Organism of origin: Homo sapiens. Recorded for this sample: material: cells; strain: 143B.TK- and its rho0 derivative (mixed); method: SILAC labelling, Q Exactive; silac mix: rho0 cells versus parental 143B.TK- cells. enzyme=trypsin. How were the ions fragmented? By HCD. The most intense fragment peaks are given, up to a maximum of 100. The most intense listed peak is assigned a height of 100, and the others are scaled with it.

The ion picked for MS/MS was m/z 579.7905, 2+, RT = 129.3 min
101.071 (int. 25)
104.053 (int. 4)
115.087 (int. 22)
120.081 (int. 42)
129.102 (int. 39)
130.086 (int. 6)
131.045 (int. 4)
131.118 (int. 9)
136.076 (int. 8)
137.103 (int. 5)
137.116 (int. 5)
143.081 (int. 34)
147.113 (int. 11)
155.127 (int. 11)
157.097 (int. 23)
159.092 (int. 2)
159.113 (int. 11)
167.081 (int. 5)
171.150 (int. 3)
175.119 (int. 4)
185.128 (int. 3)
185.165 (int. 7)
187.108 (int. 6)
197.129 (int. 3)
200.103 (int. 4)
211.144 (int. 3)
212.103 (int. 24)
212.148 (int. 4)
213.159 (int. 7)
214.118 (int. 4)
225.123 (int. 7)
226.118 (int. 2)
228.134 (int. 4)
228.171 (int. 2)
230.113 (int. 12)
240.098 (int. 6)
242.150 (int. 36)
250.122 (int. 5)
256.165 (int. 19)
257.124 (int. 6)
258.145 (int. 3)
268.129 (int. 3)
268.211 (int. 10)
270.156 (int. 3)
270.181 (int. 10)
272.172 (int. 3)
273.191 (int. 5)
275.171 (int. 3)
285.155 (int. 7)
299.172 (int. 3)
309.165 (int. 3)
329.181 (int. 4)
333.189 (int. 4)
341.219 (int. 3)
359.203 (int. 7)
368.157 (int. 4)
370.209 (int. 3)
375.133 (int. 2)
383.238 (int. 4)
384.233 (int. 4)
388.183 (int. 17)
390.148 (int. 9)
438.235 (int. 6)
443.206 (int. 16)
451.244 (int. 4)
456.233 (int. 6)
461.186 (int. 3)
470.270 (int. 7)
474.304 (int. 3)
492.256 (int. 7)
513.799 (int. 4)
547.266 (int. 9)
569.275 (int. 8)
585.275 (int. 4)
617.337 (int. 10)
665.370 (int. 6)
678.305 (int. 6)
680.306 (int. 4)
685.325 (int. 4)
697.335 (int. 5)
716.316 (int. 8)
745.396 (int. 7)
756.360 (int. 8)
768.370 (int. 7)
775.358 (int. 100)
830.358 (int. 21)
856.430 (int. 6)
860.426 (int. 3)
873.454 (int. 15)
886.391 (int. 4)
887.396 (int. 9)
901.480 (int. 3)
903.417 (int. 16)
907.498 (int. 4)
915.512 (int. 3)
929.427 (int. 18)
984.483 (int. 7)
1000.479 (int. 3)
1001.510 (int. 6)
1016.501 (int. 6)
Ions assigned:
ion	m/z
y1 +R	175.12
y2 +P	272.17
y3 +S	359.20
y5 +GM	547.27
y6 +M	678.31
y7 +P	775.36
y7^2+	388.18
y8 +Q	903.42
y9 +I	1016.50
b1 +[Carbamyl]-V	143.08
b2 +I	256.17
y8-NH3	886.39
y8-H2O^2+	443.21
a1	115.09
a2	228.17
Q immonium	101.07
M immonium	104.05
Call: [Carbamyl]-VIQPMGMSPR
Confidence: near certain
Chemical formula: C48H83N15O14S2 | Calculated monoisotopic mass: 1157.5685 Da | Precursor error: -1.8 ppm | Intensity explained: 32% | Source protein: Chaperone Ric-8A (RIC8A, Q9NPQ8) | Position in protein: 495-504